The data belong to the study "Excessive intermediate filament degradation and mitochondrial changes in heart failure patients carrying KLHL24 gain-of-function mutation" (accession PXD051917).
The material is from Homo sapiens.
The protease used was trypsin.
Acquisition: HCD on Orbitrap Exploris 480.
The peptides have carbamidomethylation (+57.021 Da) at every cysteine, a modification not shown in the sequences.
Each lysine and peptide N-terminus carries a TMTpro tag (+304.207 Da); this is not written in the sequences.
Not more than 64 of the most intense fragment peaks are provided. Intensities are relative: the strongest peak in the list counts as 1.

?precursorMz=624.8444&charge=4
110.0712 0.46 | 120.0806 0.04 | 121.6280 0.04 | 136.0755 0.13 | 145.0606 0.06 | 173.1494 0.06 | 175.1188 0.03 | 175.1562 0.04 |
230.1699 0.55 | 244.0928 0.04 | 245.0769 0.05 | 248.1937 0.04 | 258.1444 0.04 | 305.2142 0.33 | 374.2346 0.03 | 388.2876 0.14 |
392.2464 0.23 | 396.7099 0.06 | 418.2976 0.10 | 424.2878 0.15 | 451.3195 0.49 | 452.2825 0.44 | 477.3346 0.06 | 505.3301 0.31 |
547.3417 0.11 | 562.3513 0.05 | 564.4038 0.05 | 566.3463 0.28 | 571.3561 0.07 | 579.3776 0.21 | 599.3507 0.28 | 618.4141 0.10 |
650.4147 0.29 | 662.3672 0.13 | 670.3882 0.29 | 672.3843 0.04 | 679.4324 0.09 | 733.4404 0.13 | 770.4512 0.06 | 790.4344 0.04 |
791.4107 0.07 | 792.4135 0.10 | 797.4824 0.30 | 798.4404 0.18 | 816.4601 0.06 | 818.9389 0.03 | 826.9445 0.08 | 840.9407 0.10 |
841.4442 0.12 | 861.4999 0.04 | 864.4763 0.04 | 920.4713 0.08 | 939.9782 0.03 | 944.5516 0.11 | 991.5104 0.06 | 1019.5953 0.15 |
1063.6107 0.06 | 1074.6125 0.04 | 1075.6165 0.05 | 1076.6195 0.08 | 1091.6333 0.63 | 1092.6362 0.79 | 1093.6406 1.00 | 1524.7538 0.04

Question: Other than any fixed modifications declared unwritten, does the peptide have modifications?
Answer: Negative.

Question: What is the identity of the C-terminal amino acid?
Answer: Lysine, K.

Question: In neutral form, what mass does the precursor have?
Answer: M = (m/z − 1.00728) × 4 = 2495.348 Da.

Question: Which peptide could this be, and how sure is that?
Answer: SIIDQYELREEHLDK (secure)

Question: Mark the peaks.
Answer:
ion	m/z
imm(H)	110.07
imm(Y)	136.08
intact tag	305.21
b1	392.25
y1	451.32
a2	477.33
b2	505.33
y2	566.35
b3	618.41
y8^2	672.38
y3	679.43
b4	733.44
b11^2	840.94
b11^2+i	841.44
b5	861.50
y12^2	939.98

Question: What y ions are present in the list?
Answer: y1, y2, y3, y8 and y12.